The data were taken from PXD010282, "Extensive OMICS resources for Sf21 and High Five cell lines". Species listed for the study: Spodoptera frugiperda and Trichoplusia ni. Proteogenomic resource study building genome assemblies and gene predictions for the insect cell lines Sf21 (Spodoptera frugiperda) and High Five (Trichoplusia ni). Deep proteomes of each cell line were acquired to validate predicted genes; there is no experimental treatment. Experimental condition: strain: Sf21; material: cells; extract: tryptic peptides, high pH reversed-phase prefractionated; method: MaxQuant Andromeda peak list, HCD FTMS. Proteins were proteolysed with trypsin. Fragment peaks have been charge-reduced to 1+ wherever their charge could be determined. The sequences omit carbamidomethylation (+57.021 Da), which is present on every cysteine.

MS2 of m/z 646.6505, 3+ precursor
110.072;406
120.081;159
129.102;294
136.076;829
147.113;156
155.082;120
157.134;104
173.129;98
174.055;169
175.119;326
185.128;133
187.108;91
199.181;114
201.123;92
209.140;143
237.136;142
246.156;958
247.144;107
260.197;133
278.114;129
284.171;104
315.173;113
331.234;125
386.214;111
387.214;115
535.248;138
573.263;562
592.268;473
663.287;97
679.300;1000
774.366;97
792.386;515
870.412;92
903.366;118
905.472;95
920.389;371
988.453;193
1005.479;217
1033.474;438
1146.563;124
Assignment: YNTFHEQLLLSGSSDAR (high)
Modified residues: none | Chemical formula: C84H128N24O29 | Monoisotopic mass: 1936.9279 Da | Error: +0.9 ppm | Share of listed intensity explained: 67% | Backbone bonds with an ion: 10 of 16 | Stretches of unproven order: Y1-N2, T3-H5, E6-Q7, S13-D15
Peak assignments: 175.119 is y1 | 246.156 is y2 | 535.248 is y5 | 592.268 is y6 | 679.300 is y7 | 792.386 is y8 | 905.472 is y9 | 278.114 is b2 | 663.287 is b5 | 920.389 is b7 | 1033.474 is b8 | 1146.563 is b9 | 903.366 is b7-NH3 | 1005.479 is a8 | 173.129 is int. LS-CO | 201.123 is int. LS | 110.072 is immonium H | 120.081 is immonium F | 136.076 is immonium Y